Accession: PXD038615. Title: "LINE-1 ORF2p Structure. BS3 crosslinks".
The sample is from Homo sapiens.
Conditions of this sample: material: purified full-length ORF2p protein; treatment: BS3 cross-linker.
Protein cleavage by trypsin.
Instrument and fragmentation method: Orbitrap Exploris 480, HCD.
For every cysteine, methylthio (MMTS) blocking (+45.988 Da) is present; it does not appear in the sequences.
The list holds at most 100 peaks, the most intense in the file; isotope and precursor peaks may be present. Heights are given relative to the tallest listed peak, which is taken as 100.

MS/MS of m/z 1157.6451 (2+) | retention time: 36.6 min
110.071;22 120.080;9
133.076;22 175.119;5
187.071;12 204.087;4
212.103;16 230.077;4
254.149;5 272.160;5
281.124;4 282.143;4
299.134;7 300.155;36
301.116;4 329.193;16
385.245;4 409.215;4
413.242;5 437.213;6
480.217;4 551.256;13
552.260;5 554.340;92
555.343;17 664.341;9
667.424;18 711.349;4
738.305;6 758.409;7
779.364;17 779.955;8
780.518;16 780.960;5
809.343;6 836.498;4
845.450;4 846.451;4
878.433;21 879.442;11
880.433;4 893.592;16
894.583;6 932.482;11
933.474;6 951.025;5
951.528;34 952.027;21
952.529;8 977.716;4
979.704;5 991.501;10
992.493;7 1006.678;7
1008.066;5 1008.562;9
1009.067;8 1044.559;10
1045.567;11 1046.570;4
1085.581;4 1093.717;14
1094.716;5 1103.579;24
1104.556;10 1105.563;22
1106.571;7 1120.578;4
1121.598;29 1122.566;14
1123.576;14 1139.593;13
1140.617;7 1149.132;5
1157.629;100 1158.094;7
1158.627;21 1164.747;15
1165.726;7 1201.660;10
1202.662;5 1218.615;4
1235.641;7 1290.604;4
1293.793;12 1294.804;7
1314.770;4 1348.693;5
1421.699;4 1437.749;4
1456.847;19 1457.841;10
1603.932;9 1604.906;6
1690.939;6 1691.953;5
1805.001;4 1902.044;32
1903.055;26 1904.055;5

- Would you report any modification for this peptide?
  No, none.

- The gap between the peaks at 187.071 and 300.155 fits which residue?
  The gap is 113.084, which matches leucine or isoleucine (L/I), residue mass 113.084.

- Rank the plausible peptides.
  EGILPNSFYEASIILIPKPGR
Assignment confidence: firm

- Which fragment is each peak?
  554.340 y5, 300.155 b3, 951.528 y17(2+), 1902.044 y17, 1903.055 y17 isotope, 952.027 y17(2+) isotope, 1456.847 y13, 667.424 y6, 555.343 y5 isotope, 893.592 y8, 329.193 y3, 780.518 y7, 212.103 int(PN), 1164.747 y11, 1093.717 y10, 187.071 b2, 1293.793 y12, 1457.841 y13 isotope, 1603.932 y14, 120.080 Imm-F, 1008.562 y18(2+) isotope, 1009.067 y18(2+) 2nd isotope, 952.529 y17(2+) 2nd isotope, 1294.804 y12 isotope, 1006.678 y9, 299.134 int(PNS), 738.305 int(PNSFYE), 1690.939 y15, 1094.716 y10 isotope, 1008.066 y18(2+), 272.160 a3, 175.119 y1, 1904.055 y17 2nd isotope, 1149.132 prec-NH3(2+), 1691.953 y15 isotope, 413.242 b4, 282.143 b3-H2O, 1805.001 y16, 385.245 a4, 1290.604 b12-H2O, 1421.699 b13, 281.124 int(PNS-H2O)